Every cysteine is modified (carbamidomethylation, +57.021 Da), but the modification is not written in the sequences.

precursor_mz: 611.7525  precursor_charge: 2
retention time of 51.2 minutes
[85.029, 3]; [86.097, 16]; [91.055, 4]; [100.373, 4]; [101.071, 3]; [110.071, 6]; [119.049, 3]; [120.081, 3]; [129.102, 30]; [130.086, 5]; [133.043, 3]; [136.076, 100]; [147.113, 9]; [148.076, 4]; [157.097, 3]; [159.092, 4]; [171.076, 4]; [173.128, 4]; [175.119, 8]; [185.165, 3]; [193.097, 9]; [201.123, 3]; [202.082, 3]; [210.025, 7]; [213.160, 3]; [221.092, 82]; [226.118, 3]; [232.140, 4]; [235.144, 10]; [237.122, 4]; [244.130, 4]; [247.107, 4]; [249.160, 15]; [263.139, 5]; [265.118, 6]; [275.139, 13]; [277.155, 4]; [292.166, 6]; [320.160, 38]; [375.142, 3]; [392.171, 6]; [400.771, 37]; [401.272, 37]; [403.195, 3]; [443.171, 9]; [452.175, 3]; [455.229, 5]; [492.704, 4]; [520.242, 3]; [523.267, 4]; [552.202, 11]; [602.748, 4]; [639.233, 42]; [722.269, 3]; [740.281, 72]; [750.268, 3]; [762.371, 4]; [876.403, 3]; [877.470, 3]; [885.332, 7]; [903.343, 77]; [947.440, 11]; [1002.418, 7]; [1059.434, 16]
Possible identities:
- YGVYTSCCGR, very high
Modified residues: only the fixed ones | Monoisotopic mass: 1221.4907 Da | Precursor mass error: -0.2 ppm
Identified fragments:
136.076 Y immonium
221.092 b2
903.343 y7
740.281 y6
639.233 y5
320.160 b3
129.102 int. GV-28
1059.434 y9
552.202 y4
235.144 int. VY-28
193.097 a2
443.171 y7-18(2+)
175.119 y1
885.332 y7-18
1002.418 y8
265.118 int. YT
292.166 a3
392.171 y3
263.139 int. VY
237.122 int. YT-28
232.140 y2
602.748 parent-18(2+)
247.107 int. YT-18
492.704 y8-18(2+)
452.175 y7(2+)
133.043 C(cam) immonium
722.269 y6-18
157.097 int. GV
375.142 y3-17

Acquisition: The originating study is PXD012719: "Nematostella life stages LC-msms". The analysed material came from Nematostella vectensis. The proteins were cleaved with trypsin. MS instrument: Q Exactive | fragmentation: HCD.